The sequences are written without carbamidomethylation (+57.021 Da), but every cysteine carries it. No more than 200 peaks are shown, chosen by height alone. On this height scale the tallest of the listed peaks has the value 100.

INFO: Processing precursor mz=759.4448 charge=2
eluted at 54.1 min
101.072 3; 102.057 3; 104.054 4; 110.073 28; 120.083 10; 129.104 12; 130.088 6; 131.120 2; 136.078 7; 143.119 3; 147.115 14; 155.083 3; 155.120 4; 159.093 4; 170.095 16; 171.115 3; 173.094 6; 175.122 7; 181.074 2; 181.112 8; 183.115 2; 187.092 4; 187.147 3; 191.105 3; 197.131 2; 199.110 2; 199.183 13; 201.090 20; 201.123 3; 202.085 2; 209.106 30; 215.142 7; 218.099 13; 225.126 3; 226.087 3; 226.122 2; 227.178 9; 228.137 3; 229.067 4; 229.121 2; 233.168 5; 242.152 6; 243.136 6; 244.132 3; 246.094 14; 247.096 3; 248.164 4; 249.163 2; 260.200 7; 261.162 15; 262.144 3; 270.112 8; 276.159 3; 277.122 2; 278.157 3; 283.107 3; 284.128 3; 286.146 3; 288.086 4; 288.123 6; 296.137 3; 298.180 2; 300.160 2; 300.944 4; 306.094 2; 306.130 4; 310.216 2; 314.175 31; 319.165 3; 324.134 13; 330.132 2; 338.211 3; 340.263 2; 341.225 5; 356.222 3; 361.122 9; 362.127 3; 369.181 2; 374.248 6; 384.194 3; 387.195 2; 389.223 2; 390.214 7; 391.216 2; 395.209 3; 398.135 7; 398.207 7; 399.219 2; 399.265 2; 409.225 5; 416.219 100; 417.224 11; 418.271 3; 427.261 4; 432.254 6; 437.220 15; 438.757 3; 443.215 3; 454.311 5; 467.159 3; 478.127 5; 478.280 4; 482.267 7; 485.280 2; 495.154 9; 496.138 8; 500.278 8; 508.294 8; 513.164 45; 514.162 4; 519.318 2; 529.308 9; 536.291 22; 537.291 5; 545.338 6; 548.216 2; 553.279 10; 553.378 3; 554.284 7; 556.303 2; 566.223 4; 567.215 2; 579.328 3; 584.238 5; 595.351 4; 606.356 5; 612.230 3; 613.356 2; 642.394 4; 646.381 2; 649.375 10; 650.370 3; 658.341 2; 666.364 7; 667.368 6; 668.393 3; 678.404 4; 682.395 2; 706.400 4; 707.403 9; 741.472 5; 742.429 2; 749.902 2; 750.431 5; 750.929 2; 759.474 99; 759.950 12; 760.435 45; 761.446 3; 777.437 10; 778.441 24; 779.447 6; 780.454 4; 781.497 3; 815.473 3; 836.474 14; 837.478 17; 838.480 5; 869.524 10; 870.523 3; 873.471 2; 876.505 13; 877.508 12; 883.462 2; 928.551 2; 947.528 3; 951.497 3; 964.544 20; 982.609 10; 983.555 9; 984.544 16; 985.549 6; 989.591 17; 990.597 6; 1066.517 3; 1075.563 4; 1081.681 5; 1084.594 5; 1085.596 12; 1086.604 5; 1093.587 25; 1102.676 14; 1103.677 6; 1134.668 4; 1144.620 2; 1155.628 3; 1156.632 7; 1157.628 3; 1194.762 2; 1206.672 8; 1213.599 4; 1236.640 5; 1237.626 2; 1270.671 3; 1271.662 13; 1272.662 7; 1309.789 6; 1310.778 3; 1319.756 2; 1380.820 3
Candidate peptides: {"HADLVIGAVLIPGDK": "90%"}
PTMs: none | Molecular formula: C69H116N18O20 | Share of listed intensity explained: 31% | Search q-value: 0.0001 | Protein match: Alanine dehydrogenase (ald, A0AAW9JKQ8) | Protein positions: 230-244 | Protein's organism: Carnobacterium maltaromaticum | Order taken from the database: none
Identified fragments: 110.07 (Imm-H), 129.10 (y1-H2O), 130.09 (y1-NH3), 147.12 (y1), 181.11 (a2), 209.11 (b2), 228.14 (int. GAV), 242.15 (int. IGA), 244.13 (y2-H2O), 262.14 (y2), 270.11 (int. PGD), 296.14 (a3), 300.16 (int. ADL), 319.17 (y3), 324.13 (b3), 341.23 (int. VIGA), 389.22 (b8++), 398.21 (y4-H2O), 409.23 (a4), 416.22 (y4), 417.22 (y4 isotope), 437.22 (b4), 438.76 (b9++), 508.29 (a5), 529.31 (y5), 536.29 (b5), 537.29 (b5 isotope), 642.39 (y6), 649.38 (b6), 678.40 (a7), 706.40 (b7), 777.44 (b8), 869.52 (y9), 870.52 (y9 isotope), 876.51 (b9), 982.61 (y10), 989.59 (b10), 990.60 (b10 isotope), 1081.68 (y11), 1102.68 (b11), 1103.68 (b11 isotope), 1194.76 (y12), 1309.79 (y13), 1380.82 (y14)
Looks chimeric with: AELIESVATSTGLTK [z=2] - 201.09 (b2), 248.16 (y2), 314.18 (b3), 418.27 (y4), 427.26 (b4), 519.32 (y5), 556.30 (b5), 606.36 (y6), 707.40 (y7), 778.44 (y8), 877.51 (y9), 964.54 (y10), 1093.59 (y11), 1206.67 (y12), 1319.76 (y13)

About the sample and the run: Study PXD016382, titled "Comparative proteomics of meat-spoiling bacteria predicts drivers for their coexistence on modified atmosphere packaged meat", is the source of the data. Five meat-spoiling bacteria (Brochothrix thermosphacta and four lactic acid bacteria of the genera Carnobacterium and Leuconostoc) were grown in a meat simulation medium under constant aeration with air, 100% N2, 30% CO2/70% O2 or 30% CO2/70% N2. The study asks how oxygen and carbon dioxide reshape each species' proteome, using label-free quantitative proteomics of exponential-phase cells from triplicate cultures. The proteins were cleaved with trypsin. The mass spectrometer used was Q Exactive HF-X, with HCD as the fragmentation method.